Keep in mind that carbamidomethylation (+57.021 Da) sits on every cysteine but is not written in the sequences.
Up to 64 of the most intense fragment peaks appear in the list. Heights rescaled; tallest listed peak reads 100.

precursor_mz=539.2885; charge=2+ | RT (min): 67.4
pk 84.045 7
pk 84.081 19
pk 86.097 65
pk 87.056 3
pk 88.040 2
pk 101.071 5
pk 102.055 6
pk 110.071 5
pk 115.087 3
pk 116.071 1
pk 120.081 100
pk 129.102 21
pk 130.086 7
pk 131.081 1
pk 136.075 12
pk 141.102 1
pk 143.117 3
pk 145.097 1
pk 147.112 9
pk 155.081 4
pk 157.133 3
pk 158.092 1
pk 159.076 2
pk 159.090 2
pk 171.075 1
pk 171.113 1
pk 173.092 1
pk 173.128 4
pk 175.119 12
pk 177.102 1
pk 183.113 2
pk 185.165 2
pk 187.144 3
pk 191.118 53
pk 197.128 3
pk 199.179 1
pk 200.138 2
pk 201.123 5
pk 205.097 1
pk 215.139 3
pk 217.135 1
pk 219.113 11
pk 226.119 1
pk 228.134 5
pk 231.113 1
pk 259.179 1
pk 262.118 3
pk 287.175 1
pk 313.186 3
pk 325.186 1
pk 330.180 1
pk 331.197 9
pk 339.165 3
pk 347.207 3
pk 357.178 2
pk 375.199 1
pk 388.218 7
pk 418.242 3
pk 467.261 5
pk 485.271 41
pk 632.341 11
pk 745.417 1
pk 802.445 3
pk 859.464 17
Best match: AFGGLFPGPSK
Posterior probability: 99%
PTMs: none
Formula: C52H76N12O13
Monoisotopic mass: 1076.5655 Da
Error: -2.8 ppm
Explained intensity: 78%
Backbone bonds with an ion: 8 of 10
Taxon: Phaeocystis antarctica
Marked peaks:
immonium F 120.081
immonium L/I 86.097
a2 191.118
y5 485.271
y1-H2O 129.102
immonium K-NH3 84.081
y9 859.464
b2 219.113
y6 632.341
y1 147.112
y3 331.197
y1-NH3 130.086
y4 388.218
internal GGL 228.134
y5-H2O 467.261
internal PG 155.081
internal GL-CO 143.117
y3-H2O 313.186
internal PGPS 339.165
internal FGG 262.118
y8 802.445
internal GL 171.113
internal FG 205.097
internal FG-CO 177.102
y7 745.417

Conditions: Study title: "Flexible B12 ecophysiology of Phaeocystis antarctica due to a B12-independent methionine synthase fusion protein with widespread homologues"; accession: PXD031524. Source species: Phaeocystis antarctica. The digest was prepared with trypsin. Instrument: Q Exactive.